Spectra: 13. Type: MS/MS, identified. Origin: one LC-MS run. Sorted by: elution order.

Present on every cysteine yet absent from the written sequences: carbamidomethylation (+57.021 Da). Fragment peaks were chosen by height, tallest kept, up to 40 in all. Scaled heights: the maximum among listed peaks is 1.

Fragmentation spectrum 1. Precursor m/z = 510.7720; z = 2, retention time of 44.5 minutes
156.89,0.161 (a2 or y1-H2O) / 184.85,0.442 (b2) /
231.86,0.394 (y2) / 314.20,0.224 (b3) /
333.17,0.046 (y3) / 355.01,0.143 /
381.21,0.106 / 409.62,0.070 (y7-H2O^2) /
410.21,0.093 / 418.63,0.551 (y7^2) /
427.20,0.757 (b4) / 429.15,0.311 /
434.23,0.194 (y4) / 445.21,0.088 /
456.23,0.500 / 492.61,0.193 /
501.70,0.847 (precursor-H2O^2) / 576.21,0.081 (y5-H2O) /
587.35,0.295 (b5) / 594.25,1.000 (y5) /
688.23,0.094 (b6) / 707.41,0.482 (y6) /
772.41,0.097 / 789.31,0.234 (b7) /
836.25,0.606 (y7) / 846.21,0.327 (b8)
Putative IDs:
1. AIEICTTGR (0.99)
Monoisotopic mass: 1019.5070 Da | Precursor error: +22.0 ppm | Intensity explained: 82%

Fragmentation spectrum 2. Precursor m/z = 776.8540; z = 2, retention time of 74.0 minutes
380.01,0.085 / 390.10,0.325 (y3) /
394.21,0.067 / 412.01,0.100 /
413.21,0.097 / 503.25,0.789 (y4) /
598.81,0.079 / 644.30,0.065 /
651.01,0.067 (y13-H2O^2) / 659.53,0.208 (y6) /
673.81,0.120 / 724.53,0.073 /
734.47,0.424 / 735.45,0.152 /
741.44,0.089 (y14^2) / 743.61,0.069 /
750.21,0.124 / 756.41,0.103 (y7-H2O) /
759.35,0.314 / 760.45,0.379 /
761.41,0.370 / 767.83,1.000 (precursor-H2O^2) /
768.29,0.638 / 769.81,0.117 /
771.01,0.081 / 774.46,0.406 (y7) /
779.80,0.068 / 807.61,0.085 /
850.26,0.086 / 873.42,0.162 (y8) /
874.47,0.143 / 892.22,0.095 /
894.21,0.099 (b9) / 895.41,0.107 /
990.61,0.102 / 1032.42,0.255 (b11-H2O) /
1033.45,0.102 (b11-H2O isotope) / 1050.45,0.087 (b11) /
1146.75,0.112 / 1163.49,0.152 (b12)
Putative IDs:
1. AYDDGGTVDGVITNR (0.90)
Monoisotopic mass: 1551.7165 Da | Precursor error: -14.8 ppm | Intensity explained: 48%

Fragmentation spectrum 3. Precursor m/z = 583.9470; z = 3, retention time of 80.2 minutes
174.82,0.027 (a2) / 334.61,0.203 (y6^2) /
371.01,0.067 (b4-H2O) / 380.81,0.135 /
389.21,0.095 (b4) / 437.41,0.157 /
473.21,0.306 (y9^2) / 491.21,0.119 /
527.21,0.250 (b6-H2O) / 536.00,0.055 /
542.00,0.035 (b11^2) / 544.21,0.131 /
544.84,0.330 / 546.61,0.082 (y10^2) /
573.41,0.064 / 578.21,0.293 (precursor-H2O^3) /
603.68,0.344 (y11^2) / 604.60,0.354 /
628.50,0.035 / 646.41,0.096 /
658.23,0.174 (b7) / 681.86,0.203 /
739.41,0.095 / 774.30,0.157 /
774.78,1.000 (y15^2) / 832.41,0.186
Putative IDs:
1. SDADGVIFGGYHPEASK (0.90)
Monoisotopic mass: 1748.8006 Da | Precursor error: +10.6 ppm | Intensity explained: 58%

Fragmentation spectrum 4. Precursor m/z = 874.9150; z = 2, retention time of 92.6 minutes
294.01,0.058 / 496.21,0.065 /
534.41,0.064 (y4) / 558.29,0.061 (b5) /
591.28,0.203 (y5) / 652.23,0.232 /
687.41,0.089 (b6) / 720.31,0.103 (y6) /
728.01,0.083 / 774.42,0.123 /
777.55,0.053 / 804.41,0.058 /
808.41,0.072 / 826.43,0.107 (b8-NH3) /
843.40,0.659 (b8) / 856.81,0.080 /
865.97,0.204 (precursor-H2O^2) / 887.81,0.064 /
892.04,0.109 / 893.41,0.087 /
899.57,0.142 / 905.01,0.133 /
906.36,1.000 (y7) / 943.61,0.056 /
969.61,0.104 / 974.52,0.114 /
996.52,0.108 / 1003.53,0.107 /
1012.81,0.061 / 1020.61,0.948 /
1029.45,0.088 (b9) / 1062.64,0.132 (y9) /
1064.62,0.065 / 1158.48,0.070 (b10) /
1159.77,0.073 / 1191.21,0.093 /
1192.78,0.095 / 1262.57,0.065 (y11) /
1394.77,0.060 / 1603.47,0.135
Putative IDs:
1. INQMAEGVWEGCNIK (0.99)
Monoisotopic mass: 1747.8022 Da | Precursor error: +7.6 ppm | Intensity explained: 46%

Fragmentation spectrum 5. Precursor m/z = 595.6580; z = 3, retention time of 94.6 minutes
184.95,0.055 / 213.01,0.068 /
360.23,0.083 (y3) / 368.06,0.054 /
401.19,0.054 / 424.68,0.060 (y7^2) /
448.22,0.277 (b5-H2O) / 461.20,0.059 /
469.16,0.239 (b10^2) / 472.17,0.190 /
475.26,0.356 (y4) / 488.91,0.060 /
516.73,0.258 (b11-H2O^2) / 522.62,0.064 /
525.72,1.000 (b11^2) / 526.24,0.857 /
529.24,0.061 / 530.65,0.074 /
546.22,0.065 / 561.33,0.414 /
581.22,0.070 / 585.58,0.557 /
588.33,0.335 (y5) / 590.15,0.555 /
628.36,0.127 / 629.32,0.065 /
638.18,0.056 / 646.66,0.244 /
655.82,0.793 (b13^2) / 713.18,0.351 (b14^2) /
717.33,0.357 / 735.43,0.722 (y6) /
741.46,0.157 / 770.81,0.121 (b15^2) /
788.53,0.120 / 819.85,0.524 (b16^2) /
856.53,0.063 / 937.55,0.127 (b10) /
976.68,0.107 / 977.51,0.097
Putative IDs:
1. LGSHASPTGELFLDNVK (0.99)
Monoisotopic mass: 1783.9105 Da | Precursor error: +23.3 ppm | Intensity explained: 53%

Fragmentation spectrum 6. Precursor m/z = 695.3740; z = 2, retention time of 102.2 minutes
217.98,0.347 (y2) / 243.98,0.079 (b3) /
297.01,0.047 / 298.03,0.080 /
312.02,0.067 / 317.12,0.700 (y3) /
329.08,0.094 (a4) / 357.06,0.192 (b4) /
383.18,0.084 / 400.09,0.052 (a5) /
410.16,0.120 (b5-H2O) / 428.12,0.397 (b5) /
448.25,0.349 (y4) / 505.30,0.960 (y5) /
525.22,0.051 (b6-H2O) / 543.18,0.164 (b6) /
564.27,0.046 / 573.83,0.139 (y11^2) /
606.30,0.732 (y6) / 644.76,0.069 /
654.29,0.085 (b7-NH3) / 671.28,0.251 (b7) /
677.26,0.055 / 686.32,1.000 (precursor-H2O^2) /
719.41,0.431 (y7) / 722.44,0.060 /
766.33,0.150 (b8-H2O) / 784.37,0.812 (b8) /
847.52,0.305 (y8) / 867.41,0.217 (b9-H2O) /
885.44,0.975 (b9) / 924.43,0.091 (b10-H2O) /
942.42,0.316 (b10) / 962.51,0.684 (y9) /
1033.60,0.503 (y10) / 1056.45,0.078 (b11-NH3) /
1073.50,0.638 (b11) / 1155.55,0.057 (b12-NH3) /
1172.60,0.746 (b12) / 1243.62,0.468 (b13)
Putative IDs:
1. GGEIADQITGMVAK (0.99)
Monoisotopic mass: 1388.6970 Da | Precursor error: +26.2 ppm | Intensity explained: 96%

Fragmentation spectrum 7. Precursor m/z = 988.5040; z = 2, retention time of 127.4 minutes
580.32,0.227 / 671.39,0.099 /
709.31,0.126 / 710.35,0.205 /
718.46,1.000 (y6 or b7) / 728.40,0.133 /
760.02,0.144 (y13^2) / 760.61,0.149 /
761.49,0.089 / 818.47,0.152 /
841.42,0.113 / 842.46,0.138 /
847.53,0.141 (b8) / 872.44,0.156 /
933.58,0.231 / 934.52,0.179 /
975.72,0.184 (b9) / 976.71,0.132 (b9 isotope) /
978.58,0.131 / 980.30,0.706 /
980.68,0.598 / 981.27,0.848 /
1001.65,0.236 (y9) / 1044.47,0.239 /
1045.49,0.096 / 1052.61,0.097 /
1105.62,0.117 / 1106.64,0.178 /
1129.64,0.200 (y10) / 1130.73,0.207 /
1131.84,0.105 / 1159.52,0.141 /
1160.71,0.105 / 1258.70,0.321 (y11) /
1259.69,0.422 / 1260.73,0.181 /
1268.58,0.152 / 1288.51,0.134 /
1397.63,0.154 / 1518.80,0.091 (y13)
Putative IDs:
1. LGATDFIEKPADLETLSR (0.90)
Monoisotopic mass: 1975.0262 Da | Precursor error: -16.6 ppm | Intensity explained: 27%

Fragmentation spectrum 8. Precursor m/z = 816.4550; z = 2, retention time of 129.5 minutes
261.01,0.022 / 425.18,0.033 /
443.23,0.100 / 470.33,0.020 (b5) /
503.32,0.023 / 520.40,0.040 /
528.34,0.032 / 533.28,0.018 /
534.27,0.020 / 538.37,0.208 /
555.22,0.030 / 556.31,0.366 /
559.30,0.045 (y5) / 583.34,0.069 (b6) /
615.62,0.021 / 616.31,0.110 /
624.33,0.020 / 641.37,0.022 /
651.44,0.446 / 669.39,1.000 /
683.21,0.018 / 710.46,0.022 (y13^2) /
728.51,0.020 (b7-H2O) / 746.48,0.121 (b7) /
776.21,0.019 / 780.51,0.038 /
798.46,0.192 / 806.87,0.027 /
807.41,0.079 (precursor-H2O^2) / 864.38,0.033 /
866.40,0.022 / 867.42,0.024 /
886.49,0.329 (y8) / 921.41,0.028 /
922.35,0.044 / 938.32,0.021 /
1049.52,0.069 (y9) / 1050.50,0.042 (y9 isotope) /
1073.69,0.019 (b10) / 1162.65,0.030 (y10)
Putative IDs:
1. IVSGLIYPVMPDTAR (0.90)
Monoisotopic mass: 1630.8753 Da | Precursor error: +12.4 ppm | Intensity explained: 23%

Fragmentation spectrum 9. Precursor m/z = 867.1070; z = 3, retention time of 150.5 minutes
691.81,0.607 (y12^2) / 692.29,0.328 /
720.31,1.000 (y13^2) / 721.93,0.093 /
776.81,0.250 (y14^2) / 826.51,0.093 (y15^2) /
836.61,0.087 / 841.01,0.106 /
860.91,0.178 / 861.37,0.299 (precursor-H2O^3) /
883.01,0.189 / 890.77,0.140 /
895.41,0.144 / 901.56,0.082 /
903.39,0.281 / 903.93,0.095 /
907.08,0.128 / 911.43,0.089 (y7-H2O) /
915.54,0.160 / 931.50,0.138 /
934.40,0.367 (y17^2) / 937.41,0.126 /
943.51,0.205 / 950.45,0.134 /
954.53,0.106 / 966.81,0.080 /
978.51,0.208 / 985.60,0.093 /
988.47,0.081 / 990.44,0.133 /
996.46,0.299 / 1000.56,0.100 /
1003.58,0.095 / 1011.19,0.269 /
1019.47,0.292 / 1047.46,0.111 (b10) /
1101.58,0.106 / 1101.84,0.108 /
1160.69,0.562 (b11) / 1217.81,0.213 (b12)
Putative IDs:
1. AVDIYGLSEVIGPGVSIECHEAQR (0.90)
Monoisotopic mass: 2598.2748 Da | Precursor error: +9.4 ppm | Intensity explained: 44%

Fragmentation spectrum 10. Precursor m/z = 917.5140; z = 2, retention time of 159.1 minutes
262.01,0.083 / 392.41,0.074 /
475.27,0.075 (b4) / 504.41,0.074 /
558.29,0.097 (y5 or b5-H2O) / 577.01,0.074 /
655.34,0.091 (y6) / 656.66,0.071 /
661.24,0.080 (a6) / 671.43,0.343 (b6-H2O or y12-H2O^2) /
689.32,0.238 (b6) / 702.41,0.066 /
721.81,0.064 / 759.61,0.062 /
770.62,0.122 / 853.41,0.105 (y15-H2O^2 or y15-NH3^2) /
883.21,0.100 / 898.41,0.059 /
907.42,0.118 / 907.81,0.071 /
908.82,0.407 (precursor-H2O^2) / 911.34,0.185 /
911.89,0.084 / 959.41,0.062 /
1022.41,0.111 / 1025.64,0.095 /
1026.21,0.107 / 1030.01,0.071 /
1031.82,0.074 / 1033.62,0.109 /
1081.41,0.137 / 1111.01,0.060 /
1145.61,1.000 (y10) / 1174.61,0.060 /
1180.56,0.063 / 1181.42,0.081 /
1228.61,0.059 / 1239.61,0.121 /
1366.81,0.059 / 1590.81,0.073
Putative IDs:
1. (-17.03)-QLHITLPYDDPLAQVK (0.90)
Monoisotopic mass: 1832.9672 Da | Precursor error: +25.2 ppm | Intensity explained: 48%

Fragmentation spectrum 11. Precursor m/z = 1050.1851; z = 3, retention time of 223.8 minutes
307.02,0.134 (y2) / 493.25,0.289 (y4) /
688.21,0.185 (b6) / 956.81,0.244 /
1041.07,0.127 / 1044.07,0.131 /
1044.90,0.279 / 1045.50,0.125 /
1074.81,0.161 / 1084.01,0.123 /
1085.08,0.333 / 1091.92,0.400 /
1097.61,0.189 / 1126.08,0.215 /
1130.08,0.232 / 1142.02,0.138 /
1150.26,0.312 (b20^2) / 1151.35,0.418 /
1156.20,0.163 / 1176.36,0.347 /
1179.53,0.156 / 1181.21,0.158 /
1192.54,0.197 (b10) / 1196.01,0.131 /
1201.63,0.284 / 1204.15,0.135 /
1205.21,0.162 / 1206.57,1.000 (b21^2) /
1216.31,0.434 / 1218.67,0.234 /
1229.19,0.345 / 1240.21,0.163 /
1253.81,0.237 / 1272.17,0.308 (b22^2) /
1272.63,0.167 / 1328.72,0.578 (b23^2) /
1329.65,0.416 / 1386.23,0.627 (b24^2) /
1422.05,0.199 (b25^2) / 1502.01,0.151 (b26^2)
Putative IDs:
1. DVFVVQSTCRPVNDNLVELLLMLDACK (0.90)
Monoisotopic mass: 3147.5767 Da | Precursor error: -13.7 ppm | Intensity explained: 37%

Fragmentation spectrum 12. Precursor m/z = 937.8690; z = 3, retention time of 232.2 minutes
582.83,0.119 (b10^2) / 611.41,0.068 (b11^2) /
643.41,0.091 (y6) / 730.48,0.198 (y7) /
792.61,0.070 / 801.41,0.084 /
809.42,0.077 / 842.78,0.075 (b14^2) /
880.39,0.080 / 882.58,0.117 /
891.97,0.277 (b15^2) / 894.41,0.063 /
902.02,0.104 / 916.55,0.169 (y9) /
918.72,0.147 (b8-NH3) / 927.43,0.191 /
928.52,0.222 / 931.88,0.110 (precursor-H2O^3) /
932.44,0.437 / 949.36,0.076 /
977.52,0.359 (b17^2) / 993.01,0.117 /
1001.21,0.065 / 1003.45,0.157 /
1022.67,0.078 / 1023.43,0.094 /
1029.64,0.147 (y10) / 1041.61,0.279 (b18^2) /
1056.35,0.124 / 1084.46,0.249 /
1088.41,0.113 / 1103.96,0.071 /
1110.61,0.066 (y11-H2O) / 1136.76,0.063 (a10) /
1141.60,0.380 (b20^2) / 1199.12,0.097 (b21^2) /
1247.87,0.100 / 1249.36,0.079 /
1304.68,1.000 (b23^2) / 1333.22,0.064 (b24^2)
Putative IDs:
1. LKDVLRPLNDGEFWVIGESLNVIGK (0.99)
Monoisotopic mass: 2810.5331 Da | Precursor error: +18.5 ppm | Intensity explained: 57%

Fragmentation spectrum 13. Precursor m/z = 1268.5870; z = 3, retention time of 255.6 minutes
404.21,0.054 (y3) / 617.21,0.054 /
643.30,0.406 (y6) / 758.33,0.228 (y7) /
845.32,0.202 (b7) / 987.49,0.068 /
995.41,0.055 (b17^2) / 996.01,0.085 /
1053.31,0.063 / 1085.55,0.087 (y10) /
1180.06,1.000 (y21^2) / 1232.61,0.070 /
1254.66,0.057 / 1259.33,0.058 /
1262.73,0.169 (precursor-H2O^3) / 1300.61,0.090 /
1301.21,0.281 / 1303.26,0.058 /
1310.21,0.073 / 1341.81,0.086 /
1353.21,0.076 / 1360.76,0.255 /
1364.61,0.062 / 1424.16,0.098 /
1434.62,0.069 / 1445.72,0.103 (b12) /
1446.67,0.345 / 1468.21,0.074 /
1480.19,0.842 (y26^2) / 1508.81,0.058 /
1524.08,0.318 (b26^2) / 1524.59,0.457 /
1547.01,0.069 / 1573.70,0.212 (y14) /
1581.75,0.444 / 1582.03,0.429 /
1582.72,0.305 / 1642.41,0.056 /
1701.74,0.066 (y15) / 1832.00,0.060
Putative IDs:
1. IAMEVWDMRPTDWAESALKPFEDVLDDPAAWAK (0.90)
Monoisotopic mass: 3802.8011 Da | Precursor error: -16.3 ppm | Intensity explained: 49%

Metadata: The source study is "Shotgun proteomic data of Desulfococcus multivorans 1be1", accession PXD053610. The sample was sourced from Desulfococcus multivorans DSM 2059. Experimental condition: strain: 1be1 (DSM 2059); material: cells; extract: whole-cell lysate, tryptic digest (soluble proteins, shotgun). Proteins were subjected to digestion with trypsin. The instrument used was Bruker Daltonics amaZon series. Fragments were measured at unit resolution, so match them within 0.5 m/z.